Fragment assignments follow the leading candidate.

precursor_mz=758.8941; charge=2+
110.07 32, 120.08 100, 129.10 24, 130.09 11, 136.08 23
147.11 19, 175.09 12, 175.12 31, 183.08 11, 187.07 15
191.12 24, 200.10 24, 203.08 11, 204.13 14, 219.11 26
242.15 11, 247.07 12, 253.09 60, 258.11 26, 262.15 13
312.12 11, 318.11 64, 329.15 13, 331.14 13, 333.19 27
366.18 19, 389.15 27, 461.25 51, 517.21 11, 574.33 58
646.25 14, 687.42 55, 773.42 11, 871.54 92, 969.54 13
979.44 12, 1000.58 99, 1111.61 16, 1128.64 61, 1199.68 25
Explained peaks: 175.09 MA-CO internal | 175.12 y_1 | 187.07 b_2 | 200.10 AQ internal | 203.08 MA internal | 242.15 LQ internal | 247.07 DM internal | 258.11 QE internal | 262.15 y_2 | 318.11 b_3 | 329.15 AQE internal | 331.14 MAQ internal | 333.19 y_3 | 389.15 b_4 | 461.25 y_4 | 517.21 b_5 | 574.33 y_5 | 646.25 b_6 | 687.42 y_6 | 871.54 y_8 | 1000.58 y_9 | 1111.61 y_10-NH3 | 1128.64 y_10 | 1199.68 y_11
Plausible peptides: {"ADMAQEIALLQASR": 0.99}
Mods: none
Error: +1.4 ppm
Explained intensity: 66%
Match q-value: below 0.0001
Neutral mass: 1515.774 Da
Stretches of unproven order: A1-D2, I7-A8

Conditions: Digestion was done with trypsin. Peptides were fragmented with HCD.